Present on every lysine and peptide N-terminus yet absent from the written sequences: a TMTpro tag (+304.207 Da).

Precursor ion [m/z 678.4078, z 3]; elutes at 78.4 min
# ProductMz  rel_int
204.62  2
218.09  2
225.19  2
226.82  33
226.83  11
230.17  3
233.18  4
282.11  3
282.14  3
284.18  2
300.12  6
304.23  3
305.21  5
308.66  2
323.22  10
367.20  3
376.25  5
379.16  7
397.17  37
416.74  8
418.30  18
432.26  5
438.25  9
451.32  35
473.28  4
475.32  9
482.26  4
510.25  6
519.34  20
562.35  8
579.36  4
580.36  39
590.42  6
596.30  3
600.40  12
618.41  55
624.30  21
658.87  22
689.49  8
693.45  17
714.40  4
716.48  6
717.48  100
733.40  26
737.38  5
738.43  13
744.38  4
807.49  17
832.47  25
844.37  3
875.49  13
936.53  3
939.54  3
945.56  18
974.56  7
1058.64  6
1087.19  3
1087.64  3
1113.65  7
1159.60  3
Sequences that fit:
* ITVVPPSDINLEK	0.99
Modifications: only the fixed ones; Formula: C80[13C]14H159N17[15N]4O27; Bonds covered: 9 of 12; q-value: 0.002; Protein's organism: Bdellovibrio bacteriovorus; Observed mass: 2032.202 Da; Stretches of unproven order: P5-D8
Fragment annotation:
* 282.11 = internal PSD-18
* 282.14 = internal PPS
* 300.12 = internal PSD
* 305.21 = intact tag
* 397.17 = internal PPSD
* 418.30 = b(1)
* 451.32 = y(1)
* 510.25 = internal PPSDI
* 519.34 = b(2)
* 562.35 = y(2)-18
* 580.36 = y(2)
* 590.42 = a(3)
* 600.40 = b(3)-18
* 618.41 = b(3)
* 624.30 = internal PPSDIN
* 658.87 = y(9)^2
* 689.49 = a(4)
* 693.45 = y(3)
* 717.48 = b(4)
* 807.49 = y(4)
* 1113.65 = b(8)

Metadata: The sample was prepared from Bdellovibrio bacteriovorus HD100. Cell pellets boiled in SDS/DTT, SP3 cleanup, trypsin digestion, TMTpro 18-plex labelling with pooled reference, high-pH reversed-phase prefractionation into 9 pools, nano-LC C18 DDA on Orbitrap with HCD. The sample: strain: HD100 and K-12 MG1655; material: cell pellet; genotype: wild type; medium: Ca/HEPES buffer. Cleaved with trypsin. Tandem mass spectra were obtained on Orbitrap Fusion Lumos.